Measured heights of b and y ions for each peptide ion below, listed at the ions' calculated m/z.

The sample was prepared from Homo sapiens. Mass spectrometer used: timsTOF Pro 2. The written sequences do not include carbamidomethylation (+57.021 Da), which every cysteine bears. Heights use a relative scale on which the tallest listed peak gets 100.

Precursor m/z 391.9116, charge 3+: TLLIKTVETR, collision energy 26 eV
(276.1666, 36) y2
(367.2138, 48) y6++
(405.2092, 18) y3
(423.7558, 85) y7++
(504.2776, 37) y4
(605.3253, 100) y5
(733.4203, 77) y6
(846.5043, 41) y7

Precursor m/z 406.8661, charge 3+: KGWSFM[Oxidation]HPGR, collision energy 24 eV
(232.1404, 53) y2
(329.1932, 100) y3
(380.6816, 35) y6++
(424.1976, 94) y7++
(459.2350, 32) b4
(466.2521, 38) y4
(545.7480, 20) y9++
(606.3035, 42) b5
(613.2875, 22) y5
(753.3389, 17) b6
(760.3559, 19) y6
(847.3879, 47) y7

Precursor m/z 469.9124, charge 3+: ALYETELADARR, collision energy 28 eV
(348.1918, 24) b3
(351.2063, 23) y6++
(402.2572, 66) y3
(415.7276, 30) y7++
(466.2514, 34) y8++
(517.2841, 48) y4
(530.7727, 79) y9++
(588.3212, 10) y5
(612.3044, 100) y10++
(668.8464, 60) y11++
(701.4053, 10) y6
(830.4479, 51) y7

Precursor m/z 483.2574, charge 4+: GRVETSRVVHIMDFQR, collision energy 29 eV
(283.1401, 31) y4++
(313.1983, 14) b3
(393.7145, 63) b7++
(405.2024, 16) y6++
(442.2408, 7) b4
(443.2487, 60) b8++
(450.2459, 41) y3
(492.7829, 55) b9++
(543.2885, 27) b5
(561.3123, 100) b10++
(565.2729, 58) y4
(617.8544, 37) b11++
(630.3206, 17) b6
(694.3668, 12) y11++
(696.3134, 43) y5
(809.3975, 25) y6
(809.4119, 30) y13++
(946.4564, 22) y7
(984.5585, 36) b9

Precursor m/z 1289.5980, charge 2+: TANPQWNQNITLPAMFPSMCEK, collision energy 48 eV
(567.2265, 92) y4
(698.3256, 71) b6
(751.3113, 20) y6
(898.3798, 59) y7
(1167.5542, 75) b10
(1197.5101, 100) y10
(1268.6018, 51) b11
(1310.5941, 41) y11
(1381.6859, 22) b12
(1411.6418, 49) y12
(1478.7386, 41) b13

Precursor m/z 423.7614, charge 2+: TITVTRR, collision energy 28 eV
(215.1390, 61) b2
(316.1867, 46) b3
(415.2551, 53) b4
(432.2677, 36) y3
(516.3028, 23) b5
(531.3362, 50) y4
(632.3839, 100) y5
(672.4039, 22) b6
(745.4679, 54) y6

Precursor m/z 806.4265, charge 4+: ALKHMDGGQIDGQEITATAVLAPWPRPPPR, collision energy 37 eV
(466.2773, 60) y4
(469.7293, 49) b9++
(501.7852, 19) y8++
(526.2713, 75) b10++
(581.3228, 74) b5
(583.7848, 68) b11++
(593.8458, 47) y10++
(643.3800, 86) y11++
(676.3248, 23) b13++
(678.8986, 89) y12++
(696.3497, 70) b6
(719.4311, 72) y6
(729.4224, 30) y13++
(740.8461, 100) b14++
(764.9410, 79) y14++
(810.3927, 37) b8
(815.4648, 46) y15++
(872.0068, 86) y16++
(883.4305, 74) b17++
(936.5281, 51) y17++
(938.4513, 95) b9
(1000.5574, 70) y18++
(1051.5353, 100) b10
(1073.6003, 19) y9
(1166.5623, 75) b11
(1223.5837, 37) b12
(1351.6423, 35) b13